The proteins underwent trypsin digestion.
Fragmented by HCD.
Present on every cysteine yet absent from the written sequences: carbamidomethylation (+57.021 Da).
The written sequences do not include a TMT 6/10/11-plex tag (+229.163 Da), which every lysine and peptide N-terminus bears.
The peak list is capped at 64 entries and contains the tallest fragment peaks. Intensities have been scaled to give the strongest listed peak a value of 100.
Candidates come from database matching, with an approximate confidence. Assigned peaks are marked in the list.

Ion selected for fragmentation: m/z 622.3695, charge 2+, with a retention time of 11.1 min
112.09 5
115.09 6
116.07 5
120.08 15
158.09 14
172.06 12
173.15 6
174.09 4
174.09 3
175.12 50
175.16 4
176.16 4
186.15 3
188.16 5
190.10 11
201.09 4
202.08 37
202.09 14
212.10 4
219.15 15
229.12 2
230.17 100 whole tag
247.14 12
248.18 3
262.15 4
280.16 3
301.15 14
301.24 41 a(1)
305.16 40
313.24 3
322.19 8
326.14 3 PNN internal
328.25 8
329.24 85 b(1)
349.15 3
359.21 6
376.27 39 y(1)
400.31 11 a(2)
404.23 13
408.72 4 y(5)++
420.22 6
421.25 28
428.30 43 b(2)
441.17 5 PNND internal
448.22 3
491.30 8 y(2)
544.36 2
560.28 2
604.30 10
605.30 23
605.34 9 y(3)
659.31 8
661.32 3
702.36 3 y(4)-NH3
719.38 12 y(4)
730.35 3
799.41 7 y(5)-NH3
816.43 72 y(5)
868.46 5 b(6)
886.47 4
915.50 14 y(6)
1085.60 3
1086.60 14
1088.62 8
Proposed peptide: VVPNNDK (99%)
Modifications: only the fixed ones
Monoisotopic mass: 1242.7338 Da
Mass error: -7.5 ppm
Cleavages seen: 6 of 6
Neutral mass: 1242.724 Da
Residues whose order the peaks leave open: none